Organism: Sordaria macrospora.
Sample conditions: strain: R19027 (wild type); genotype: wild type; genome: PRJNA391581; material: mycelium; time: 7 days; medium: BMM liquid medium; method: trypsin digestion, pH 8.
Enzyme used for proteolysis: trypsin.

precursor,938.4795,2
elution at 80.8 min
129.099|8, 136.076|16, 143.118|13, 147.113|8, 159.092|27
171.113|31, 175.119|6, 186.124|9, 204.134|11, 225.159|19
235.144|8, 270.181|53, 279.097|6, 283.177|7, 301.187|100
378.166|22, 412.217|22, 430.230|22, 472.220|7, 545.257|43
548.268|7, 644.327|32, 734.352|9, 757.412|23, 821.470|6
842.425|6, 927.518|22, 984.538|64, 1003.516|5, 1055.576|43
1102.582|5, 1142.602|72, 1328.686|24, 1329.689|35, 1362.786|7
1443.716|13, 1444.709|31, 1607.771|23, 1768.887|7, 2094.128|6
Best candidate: GLVYDWSAGGLLVDEPGK (confidence 99%)
Species: Sordaria macrospora
Measured neutral mass: 1874.944 Da
Order not shown by the fragments: G1-L2, G10-L11
Fragment ions: 147.11 y1 +K, 204.13 y2 +G, 301.19 y3 +P, 430.23 y4 +E, 545.26 y5 +D, 644.33 y6 +V, 757.41 y7 +L, 927.52 y9 +GL, 984.54 y10 +G, 1055.58 y11 +A, 1142.60 y12 +S, 1328.69 y13 +W, 1443.72 y14 +D, 171.11 b2 +GL, 270.18 b3 +V, 548.27 b5 +YD, 734.35 b6 +W, 186.12 y2-H2O, 283.18 y3-H2O, 412.22 y4-H2O, 143.12 a2, 279.10 int(YD), 378.17 int(VYD), 136.08 imm. Y, 159.09 imm. W, 1329.69 y13 M+1